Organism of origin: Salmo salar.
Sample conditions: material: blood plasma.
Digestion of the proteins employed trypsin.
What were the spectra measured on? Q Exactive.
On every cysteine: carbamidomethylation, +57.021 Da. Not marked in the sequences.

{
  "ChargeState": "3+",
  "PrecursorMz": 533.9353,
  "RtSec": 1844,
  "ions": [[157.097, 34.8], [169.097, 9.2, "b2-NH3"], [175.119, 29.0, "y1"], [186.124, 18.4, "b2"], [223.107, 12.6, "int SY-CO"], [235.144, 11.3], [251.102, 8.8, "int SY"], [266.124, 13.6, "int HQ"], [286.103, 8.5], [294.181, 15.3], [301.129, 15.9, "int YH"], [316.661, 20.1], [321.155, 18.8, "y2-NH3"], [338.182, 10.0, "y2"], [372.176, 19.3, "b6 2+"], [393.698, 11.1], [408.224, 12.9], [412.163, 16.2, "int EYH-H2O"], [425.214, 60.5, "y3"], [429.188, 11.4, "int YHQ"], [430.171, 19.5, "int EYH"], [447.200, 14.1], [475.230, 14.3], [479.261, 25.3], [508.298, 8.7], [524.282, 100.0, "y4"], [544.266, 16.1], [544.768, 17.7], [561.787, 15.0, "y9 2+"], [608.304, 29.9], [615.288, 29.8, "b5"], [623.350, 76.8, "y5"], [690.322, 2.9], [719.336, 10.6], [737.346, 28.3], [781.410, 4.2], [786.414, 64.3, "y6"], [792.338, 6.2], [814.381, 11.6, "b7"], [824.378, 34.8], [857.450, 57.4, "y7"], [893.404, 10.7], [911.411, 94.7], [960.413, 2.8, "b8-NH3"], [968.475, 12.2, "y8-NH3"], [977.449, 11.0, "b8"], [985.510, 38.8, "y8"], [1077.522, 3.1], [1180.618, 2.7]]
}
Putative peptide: GKEYHQAYVVSYR (very strong)
Molecular formula: C73H106N20O21; Monoisotopic mass: 1598.7841 Da; Precursor mass error: -0.0 ppm; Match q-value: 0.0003; Protein: Alpha-2-macroglobulin isoform X1 (LOC106612536, A0ABM3FAW8); Precursor neutral mass: 1598.784 Da; Residues whose order the peaks leave open: G1-K2, E3-Y4
Further peaks fit a co-eluting peptide: GVSSEEANFK (2+), giving b2 157.097, y2 294.181, y3 408.224, y4 479.261, y5 608.304, y6 737.346, y7 824.378, y8 911.411